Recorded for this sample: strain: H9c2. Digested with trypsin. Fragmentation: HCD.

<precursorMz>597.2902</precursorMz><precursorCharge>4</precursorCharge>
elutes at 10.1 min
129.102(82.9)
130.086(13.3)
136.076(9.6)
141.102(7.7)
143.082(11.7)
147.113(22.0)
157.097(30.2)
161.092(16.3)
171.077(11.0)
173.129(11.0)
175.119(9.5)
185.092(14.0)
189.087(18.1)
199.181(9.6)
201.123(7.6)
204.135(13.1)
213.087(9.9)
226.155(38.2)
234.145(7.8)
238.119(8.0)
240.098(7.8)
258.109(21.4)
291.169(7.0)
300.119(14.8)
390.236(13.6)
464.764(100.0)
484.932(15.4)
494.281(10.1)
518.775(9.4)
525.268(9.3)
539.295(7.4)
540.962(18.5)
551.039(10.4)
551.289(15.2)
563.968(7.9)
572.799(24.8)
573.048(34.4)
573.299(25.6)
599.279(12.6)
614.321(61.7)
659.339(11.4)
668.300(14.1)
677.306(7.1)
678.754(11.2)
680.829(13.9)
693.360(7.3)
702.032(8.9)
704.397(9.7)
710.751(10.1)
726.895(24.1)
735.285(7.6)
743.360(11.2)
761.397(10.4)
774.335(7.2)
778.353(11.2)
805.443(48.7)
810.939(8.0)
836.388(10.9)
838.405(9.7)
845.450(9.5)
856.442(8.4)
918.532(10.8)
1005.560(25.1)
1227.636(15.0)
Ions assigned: 464.764 y9^2, 129.102 y1-18, 614.321 y12^2, 226.155 int. PK, 573.048 precursor-98^4 13C, 157.097 a2, 573.299 precursor-98^4 13C2, 572.799 precursor-98^4, 726.895 y14^2, 147.113 y1, 540.962 y16^3, 484.932 y14^3, 1227.636 y12, 300.119 b3, 668.300 b7-98, 185.092 b2, 680.829 b14-98^2, 390.236 y4, 130.086 y1-17, 204.135 y2, 599.279 b6, 659.339 y7, 836.388 b9-98, 213.087 int. PD, 845.450 y17-98^2, 525.268 int. PKPSD, 810.939 y16^2, 291.169 y3
Putative peptide: SPDGNKS(+79.97)PAPKPSDLRPGDVSGK
Confidence: very high, 99%
Other candidates: none found
PTMs: phosphorylation on S7
Elemental formula: C97H161N30O38P
Calculated mass: 2385.1326 Da
Bond coverage: 12 of 22
Order not fixed by the main ion series: S1-P2, G4-K6, P8-A9, P10-K11, P12-D14, L15-R16, P17-D19